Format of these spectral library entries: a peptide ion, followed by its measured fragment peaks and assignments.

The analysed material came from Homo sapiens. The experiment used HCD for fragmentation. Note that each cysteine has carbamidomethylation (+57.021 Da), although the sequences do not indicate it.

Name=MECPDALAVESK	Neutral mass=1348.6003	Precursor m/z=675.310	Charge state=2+
#	mz	abundance	assignment
1	102.06	0.07	immonium E
2	104.05	0.22	immonium M
3	120.08	0.07
4	129.07	0.08
5	129.10	0.12	y(1)-H2O
6	133.04	0.73	immonium C(cam)
7	136.08	0.08
8	137.12	0.07
9	143.12	0.09	internal AV-CO
10	147.11	0.11	y(1)
11	159.09	0.06
12	167.08	0.03
13	170.06	0.05
14	171.11	0.07	internal AV
15	173.13	0.39
16	175.12	0.07
17	185.13	0.07	internal AL
18	188.07	0.26
19	198.87	0.13
20	201.12	0.31
21	213.09	0.09	internal PD
22	228.13	0.07
23	233.10	0.46	a(2)
24	234.14	0.26	y(2)
25	261.09	0.46	b(2)
26	272.16	0.26
27	272.17	0.04
28	278.12	0.10
29	284.12	0.20	internal PDA
30	290.08	0.07	internal EC
31	345.18	0.15	y(3)-H2O
32	356.09	0.05
33	363.19	0.15	y(3)
34	369.21	0.03
35	373.12	0.07	internal CPD
36	393.13	0.10	a(3)
37	397.21	0.11	internal PDAL
38	421.12	0.24	b(3)
39	440.25	0.07
40	444.15	0.09	internal CPDA
41	462.26	0.15	y(4)
42	465.25	0.14	y(9)²⁺
43	468.24	0.26	internal PDALA
44	533.29	0.32	y(5)
45	536.26	0.10	y(10)-H2O²⁺
46	539.32	0.07
47	545.27	0.19	y(10)²⁺
48	557.24	0.06
49	567.31	0.14	internal PDALAV
50	628.27	0.12
51	646.38	0.15	y(6)
52	678.30	0.21
53	696.35	0.09
54	717.41	0.23	y(7)
55	727.34	0.08
56	793.33	0.19
57	820.88	0.03
58	832.44	0.15	y(8)
59	911.48	0.06	y(9)-H2O
60	929.49	1.00	y(9)
61	979.41	0.39
62	1078.48	0.12
63	1089.52	0.19	y(10)
64	1149.51	0.25
//
Probability: 0.99

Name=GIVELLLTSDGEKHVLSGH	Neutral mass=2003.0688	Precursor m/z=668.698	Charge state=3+
#	mz	abundance	assignment
1	110.07	0.23	immonium H
2	120.08	0.17
3	129.10	0.11
4	143.12	1.00	a(2)
5	156.08	0.41	y(1)
6	167.06	0.07
7	171.11	0.62	b(2)
8	199.18	0.29	internal LL-CO
9	201.12	0.20	internal LS
10	213.10	0.24	y(2)
11	215.14	0.16	internal LT
12	225.16	0.16
13	227.18	0.27	internal LL
14	229.12	0.53	internal VE
15	239.09	0.20
16	243.13	0.17	internal EL
17	270.18	0.35	b(3)
18	284.01	0.06
19	299.06	0.07
20	300.13	0.38	y(3)
21	342.02	0.11
22	342.20	0.39	internal IVE
23	355.07	0.26
24	356.22	0.13	internal ELL
25	357.07	0.13
26	359.03	0.91
27	361.03	0.63
28	371.23	0.13	a(4)
29	399.22	0.37	b(4)
30	413.21	0.27
31	429.09	0.25
32	431.08	0.29
33	455.29	0.12	internal IVEL
34	482.25	0.16	y(9)²⁺
35	484.31	0.07
36	496.99	0.07
37	509.99	0.11
38	512.30	0.26
39	537.31	0.21
40	583.28	0.29	y(11)²⁺
41	612.33	0.11
42	625.39	0.07	b(6)
43	633.81	0.73	y(12)²⁺
44	649.34	0.18	y(6)
45	690.35	1.00	y(13)²⁺
46	741.41	0.12
47	746.89	0.78
48	777.44	0.07	y(7)
49	803.43	0.52	y(15)²⁺
50	803.93	0.56	y(15)²⁺+i
51	858.95	0.18	y(16)-H2O²⁺
52	867.95	0.42	y(16)²⁺
53	868.45	0.69	y(16)²⁺+i
54	917.49	0.39	y(17)²⁺
55	917.99	0.57	y(17)²⁺+i
56	963.50	0.20	y(9)
57	967.48	0.12
58	1078.53	0.13	y(10)
59	1109.53	0.09
60	1111.54	0.07
61	1165.56	0.26	y(11)
62	1266.61	0.21	y(12)
63	1267.60	0.28
64	1379.70	0.13	y(13)
//
Probability: 0.99

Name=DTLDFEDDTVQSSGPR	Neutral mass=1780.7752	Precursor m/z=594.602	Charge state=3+
#	mz	abundance	assignment
1	120.08	0.04	immonium F
2	173.13	0.05	internal TV-CO
3	175.12	0.03	y(1)
4	189.09	0.10	a(2)
5	198.09	0.03
6	199.07	0.03	b(2)-H2O
7	201.12	0.03	internal TV
8	217.08	0.16	b(2)
9	235.11	0.03
10	239.10	0.14
11	280.01	0.06
12	284.01	0.15
13	284.16	0.04
14	286.01	0.03
15	299.06	0.05
16	300.06	0.09
17	301.06	0.04
18	307.16	0.15	y(6)-H2O²⁺
19	312.16	0.14	b(3)-H2O
20	313.03	0.10
21	316.16	0.09	y(6)²⁺
22	329.19	0.20	y(3)
23	355.07	0.70
24	356.07	0.78
25	357.07	0.66
26	373.08	0.03
27	374.09	0.03
28	403.00	0.04
29	404.91	0.03
30	416.23	0.16	y(4)
31	427.18	0.03	b(4)-H2O
32	428.23	0.03
33	445.20	0.12	b(4)
34	454.98	0.17
35	465.96	0.03
36	478.97	0.05
37	479.98	0.13
38	480.97	0.03
39	495.28	0.03
40	496.99	0.10
41	503.26	0.47	y(5)
42	517.70	0.03
43	563.24	0.03
44	586.82	0.04
45	592.27	0.04	b(5)
46	596.28	0.57
47	603.31	0.11
48	613.31	0.05	y(6)-H2O
49	614.30	0.10	y(6)-NH3
50	631.32	1.00	y(6)
51	674.78	0.03
52	692.35	0.05
53	721.30	0.05	b(6)
54	724.25	0.03
55	730.38	0.16	y(7)
56	946.47	0.03	y(9)
57	952.37	0.04
58	977.48	0.04
59	1016.37	0.04
60	1034.40	0.18	b(9)-H2O
61	1052.41	0.16	b(9)
62	1061.48	0.05	y(10)
63	1089.63	0.03
64	1263.75	0.03
//
Probability: 0.99

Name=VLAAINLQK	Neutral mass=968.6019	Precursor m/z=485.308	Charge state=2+
#	mz	abundance	assignment
1	119.05	0.03
2	120.08	0.04
3	129.10	0.05	y(1)-H2O
4	130.09	0.02	y(1)-NH3
5	136.08	0.34
6	143.08	0.01	internal AA
7	147.11	0.03	y(1)
8	157.13	0.04	internal LA-CO
9	165.05	0.02
10	175.12	0.02
11	182.08	0.04
12	183.11	0.01
13	185.13	0.05	internal LA
14	185.16	0.80	a(2)
15	201.12	0.02
16	207.11	0.02
17	213.16	0.40	b(2)
18	216.10	0.03
19	226.08	0.02
20	228.13	0.10	internal IN
21	240.13	0.02
22	242.15	0.03	internal LQ
23	243.13	0.03
24	244.09	0.12
25	256.16	0.04	internal LAA
26	257.16	0.04	y(2)-H2O
27	258.14	0.05	y(2)-NH3
28	275.17	0.07	y(2)
29	284.20	0.09	b(3)
30	299.17	0.05	internal AIN
31	327.20	0.02
32	339.17	0.02
33	340.15	0.01
34	341.22	0.02	internal INL
35	353.18	0.02
36	355.23	0.02	b(4)
37	356.19	0.03	internal NLQ
38	357.18	0.09
39	362.13	0.01
40	370.21	0.09	internal AAIN
41	388.26	0.07	y(3)
42	412.26	0.02	internal AINL
43	436.24	0.02
44	438.27	0.02
45	455.30	0.03
46	466.26	0.03
47	481.24	0.01
48	483.29	0.07
49	498.27	0.02
50	502.30	0.15	y(4)
51	529.31	0.04
52	594.32	0.03
53	598.36	0.02	y(5)-NH3
54	611.35	0.02
55	611.83	0.04
56	612.34	0.01
57	615.38	0.16	y(5)
58	642.39	0.04
59	686.42	0.29	y(6)
60	739.44	0.01
61	740.43	0.04	y(7)-NH3
62	741.45	0.04
63	757.46	1.00	y(7)
64	870.54	0.13	y(8)
//
Probability: 0.99

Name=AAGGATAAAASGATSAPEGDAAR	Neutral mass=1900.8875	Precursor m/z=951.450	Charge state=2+
#	mz	abundance	assignment
1	138.48	0.06
2	142.06	0.05
3	151.33	0.06
4	160.05	0.07
5	175.12	0.13	y(1)
6	184.82	0.07
7	240.19	0.10
8	242.61	0.08
9	282.56	0.07
10	285.72	0.08
11	311.05	0.08
12	317.19	0.17	y(3)
13	332.55	0.09
14	340.16	0.11
15	354.17	0.09
16	361.71	0.09
17	366.98	0.21
18	411.20	0.39	b(6)-H2O
19	482.23	0.46	b(7)-H2O
20	489.24	0.13	y(5)
21	500.24	0.35	b(7)
22	553.27	0.37	b(8)-H2O
23	571.28	0.33	b(8)
24	624.31	0.17	b(9)-H2O
25	642.31	0.37	b(9)
26	695.34	0.15	b(10)-H2O
27	715.34	0.94	y(7)
28	716.33	0.32
29	786.38	0.35	y(8)
30	800.38	0.12	b(11)
31	853.92	0.12
32	873.40	0.47	y(9)
33	886.47	0.47
34	887.47	0.52
35	974.46	0.51	y(10)
36	1045.49	0.14	y(11)
37	1102.50	0.77	y(12)
38	1189.54	1.00	y(13)
39	1260.58	0.92	y(14)
40	1262.60	0.11
41	1331.63	0.58	y(15)
42	1402.64	0.52	y(16)
//
Probability: 0.99